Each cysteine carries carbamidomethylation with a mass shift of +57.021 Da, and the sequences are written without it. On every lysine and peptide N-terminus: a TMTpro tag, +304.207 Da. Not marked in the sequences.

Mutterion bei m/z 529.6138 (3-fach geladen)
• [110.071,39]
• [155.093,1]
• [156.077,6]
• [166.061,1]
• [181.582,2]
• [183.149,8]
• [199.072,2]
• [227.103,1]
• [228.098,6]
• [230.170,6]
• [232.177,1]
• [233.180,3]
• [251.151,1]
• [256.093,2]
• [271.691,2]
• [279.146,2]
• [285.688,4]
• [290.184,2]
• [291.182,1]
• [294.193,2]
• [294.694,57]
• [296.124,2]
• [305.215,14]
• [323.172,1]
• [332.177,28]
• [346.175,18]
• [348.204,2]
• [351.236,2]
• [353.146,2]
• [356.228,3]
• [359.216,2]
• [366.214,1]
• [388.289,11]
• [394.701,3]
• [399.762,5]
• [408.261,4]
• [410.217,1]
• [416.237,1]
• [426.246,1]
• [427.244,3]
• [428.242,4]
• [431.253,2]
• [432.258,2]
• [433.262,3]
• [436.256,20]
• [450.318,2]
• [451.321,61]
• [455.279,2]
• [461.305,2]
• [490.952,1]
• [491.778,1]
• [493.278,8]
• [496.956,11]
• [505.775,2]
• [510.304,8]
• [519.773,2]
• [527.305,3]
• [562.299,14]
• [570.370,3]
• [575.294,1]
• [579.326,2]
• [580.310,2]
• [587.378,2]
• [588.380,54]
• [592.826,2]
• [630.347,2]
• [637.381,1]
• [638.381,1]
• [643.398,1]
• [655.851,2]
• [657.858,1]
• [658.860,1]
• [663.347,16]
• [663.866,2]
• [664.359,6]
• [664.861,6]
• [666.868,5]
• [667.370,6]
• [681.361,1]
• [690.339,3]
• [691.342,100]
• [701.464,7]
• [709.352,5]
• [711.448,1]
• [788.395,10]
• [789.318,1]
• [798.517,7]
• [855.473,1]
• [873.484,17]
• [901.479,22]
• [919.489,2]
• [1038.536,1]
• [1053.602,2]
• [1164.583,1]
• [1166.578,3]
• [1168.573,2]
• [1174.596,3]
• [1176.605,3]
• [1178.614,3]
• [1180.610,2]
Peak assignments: y1 +K at 451.32, y2 +H at 588.38, y2++ at 294.69, y3 +I at 701.46, y3++ at 351.24, y4 +P at 798.52, y4++ at 399.76, b1 +M at 436.26, b2 +G at 493.28, b4 +S(+79.97)E at 789.32, y2-H2O at 570.37, y5-H2O++ at 455.28, y7-H3PO4 at 1053.60, y7-H3PO4++ at 527.31, b3-H3PO4 at 562.30, b4-H3PO4 at 691.34, b5-H3PO4 at 788.40, b6-H3PO4 at 901.48, b7-H3PO4 at 1038.54, b7-H3PO4++ at 519.77, a1 at 408.26, prec-H3PO4+++ at 496.96, int. EP at 227.10, int. IH at 251.15, int. PIH at 348.20, imm. H at 110.07, whole tag at 305.22
Interpretation: MGS(+79.97)EPIHK (0.99)
Modified residues: phosphorylation on S3
Elemental formula: C54[13C]14H114N13[15N]4O21PS
Calculated monoisotopic mass: 1585.8185 Da
Intensity explained: 63%
Bond coverage: 6 of 7
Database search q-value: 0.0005
Protein match: Regulator of chromosome condensation, putative (PF3D7_0418600, Q8I1Q1)
Location: 1686-1693
Taxon: Plasmodium falciparum
Neutral mass: 1585.820 Da
Order taken from the database: S3-E4

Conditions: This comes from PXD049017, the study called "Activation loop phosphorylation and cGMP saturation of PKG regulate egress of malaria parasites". The sample was prepared from Plasmodium falciparum 3D7. The sample: strain: 3D7; material: schizonts; treatment: compound 2 for 2 h then washout for 15 min; extract: phosphopeptides (SMOAC TiO2 and Fe-NTA), high pH reversed-phase fraction; tmt mix: PKG-GFP control, pkg T695A and pkg T695E lines (rapamycin treated), 3 biological x 2 technical replicates; fraction: 4. Peptides were generated by digestion with trypsin. The spectra come from Orbitrap Eclipse, and fragmentation was by HCD.